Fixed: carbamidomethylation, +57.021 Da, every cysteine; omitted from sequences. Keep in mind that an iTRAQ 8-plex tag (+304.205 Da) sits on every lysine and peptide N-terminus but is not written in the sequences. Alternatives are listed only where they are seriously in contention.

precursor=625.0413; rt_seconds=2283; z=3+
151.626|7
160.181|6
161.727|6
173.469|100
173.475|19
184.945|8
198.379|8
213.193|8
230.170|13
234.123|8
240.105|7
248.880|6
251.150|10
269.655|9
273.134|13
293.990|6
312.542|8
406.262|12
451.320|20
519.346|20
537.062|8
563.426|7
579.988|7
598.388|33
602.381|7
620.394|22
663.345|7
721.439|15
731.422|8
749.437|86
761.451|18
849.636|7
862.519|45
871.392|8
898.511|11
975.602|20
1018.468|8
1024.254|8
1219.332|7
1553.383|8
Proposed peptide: TLTEILHYFK
Posterior probability: 0.99
PTMs: only the fixed ones
Monoisotopic mass: 1872.0970 Da
Error: +2.7 ppm
Intensity explained: 52%
From protein: Ribosome quality control complex subunit 2 (RQC2, Q12532)
Assignments: y1 at 451.320; y2 at 598.388; y3 at 761.451; y4 at 898.511; b1 at 406.262; b2 at 519.346; b3 at 620.394; b4 at 749.437; b5 at 862.519; b6 at 975.602; b3-H2O at 602.381; b4-H2O at 731.422; a4 at 721.439; int. LH at 251.150

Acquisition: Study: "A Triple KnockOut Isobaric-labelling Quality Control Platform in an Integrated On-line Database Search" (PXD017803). Sample source (organism): Saccharomyces cerevisiae. The digestion used trypsin. Which fragmentation method? HCD.